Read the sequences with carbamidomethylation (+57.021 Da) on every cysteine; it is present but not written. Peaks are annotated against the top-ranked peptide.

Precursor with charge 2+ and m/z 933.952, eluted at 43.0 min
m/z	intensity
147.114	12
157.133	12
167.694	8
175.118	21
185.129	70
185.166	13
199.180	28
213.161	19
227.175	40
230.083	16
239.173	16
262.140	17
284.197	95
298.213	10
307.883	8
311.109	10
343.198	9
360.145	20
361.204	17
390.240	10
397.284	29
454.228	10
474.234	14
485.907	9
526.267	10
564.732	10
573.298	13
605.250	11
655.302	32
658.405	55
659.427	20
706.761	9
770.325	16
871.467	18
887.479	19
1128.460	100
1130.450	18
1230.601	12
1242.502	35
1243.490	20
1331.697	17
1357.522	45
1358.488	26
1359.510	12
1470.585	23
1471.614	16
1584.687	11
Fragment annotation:
ion	m/z
y9+	1128.46
b3+	284.20
b2+	185.13
y11+	1357.52
internal LL	227.18
y10+	1242.50
y5+	655.30
b4+	397.28
internal LL-CO	199.18
y1+	175.12
internal LV	213.16
y6+	770.33
a2+	157.13
y9++	564.73
y4+	526.27
Interpretation: ALVLLDNPCTDETSYR
Probability correct: 0.99
Competing matches: n/a
PTMs: only the fixed ones
Formula: C79H127N21O29S
Calculated monoisotopic mass: 1865.8829 Da
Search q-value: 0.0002
From protein: Leucine-rich repeat-containing protein 23 (LRRC23, Q53EV4)
Residues: 274-289
Protein's organism: Homo sapiens
Precursor neutral mass: 1865.889 Da
Order not shown by the fragments: A1-L2, P8-T10, T13-Y15

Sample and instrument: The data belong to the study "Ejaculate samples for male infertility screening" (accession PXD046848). The origin of the sample is Homo sapiens. Sample details: material: spermatozoa; clinical group: healthy normozoospermic fertile. Cleavage enzyme: trypsin. Instrument: Q Exactive HF.